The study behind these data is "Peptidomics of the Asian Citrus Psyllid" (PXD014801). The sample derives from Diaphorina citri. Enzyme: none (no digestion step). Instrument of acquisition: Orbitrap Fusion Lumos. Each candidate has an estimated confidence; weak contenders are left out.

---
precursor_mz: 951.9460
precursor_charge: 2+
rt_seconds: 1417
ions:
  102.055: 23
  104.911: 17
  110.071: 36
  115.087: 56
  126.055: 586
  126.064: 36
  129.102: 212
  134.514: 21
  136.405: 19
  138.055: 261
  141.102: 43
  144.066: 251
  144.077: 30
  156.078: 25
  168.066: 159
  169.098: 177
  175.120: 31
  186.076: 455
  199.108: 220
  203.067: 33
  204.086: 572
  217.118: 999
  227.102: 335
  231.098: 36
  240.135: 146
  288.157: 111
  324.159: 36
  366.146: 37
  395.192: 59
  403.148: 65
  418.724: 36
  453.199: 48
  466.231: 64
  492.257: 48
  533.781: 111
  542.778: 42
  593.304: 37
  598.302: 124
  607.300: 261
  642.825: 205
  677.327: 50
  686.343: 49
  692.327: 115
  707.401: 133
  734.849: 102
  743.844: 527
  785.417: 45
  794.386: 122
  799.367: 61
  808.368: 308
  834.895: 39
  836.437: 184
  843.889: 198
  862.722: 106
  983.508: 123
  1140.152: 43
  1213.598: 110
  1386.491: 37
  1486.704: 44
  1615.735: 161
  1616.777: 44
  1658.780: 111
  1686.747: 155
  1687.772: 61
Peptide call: IVRNSHEFTEASDEAPT
Reliability: 99%
Elemental formula: C80H123N23O31
Mass error: +1.0 ppm
Share of listed intensity explained: 54%
Backbone bonds with an ion: 10 of 16
Protein: Allergen Cr-PI (LOC103514781, A0A1S4EI64)
Organism: Diaphorina citri
Precursor neutral mass: 1901.877 Da
Residues whose order the peaks leave open: I1-H6, P16-T17
Peak identities: y1-H2O at 102.055 | immonium H at 110.071 | AP-CO internal at 141.102 | AP internal at 169.098 | y2-H2O at 199.108 | SD internal at 203.067 | y2 at 217.118 | TE internal at 231.098 | y3 at 288.157 | EASD internal at 403.148 | b8(2+) at 492.257 | b9-H2O(2+) at 533.781 | b9(2+) at 542.778 | b10-H2O(2+) at 598.302 | b10(2+) at 607.300 | b11(2+) at 642.825 | b12-H2O(2+) at 677.327 | b12(2+) at 686.343 | b6 at 707.401 | b13-H2O(2+) at 734.849 | b13(2+) at 743.844 | b14-H2O(2+) at 799.367 | b14(2+) at 808.368 | b15-H2O(2+) at 834.895 | b7 at 836.437 | b15(2+) at 843.889 | b8 at 983.508 | b10 at 1213.598 | b13 at 1486.704 | b14 at 1615.735 | a15 at 1658.780 | b15 at 1686.747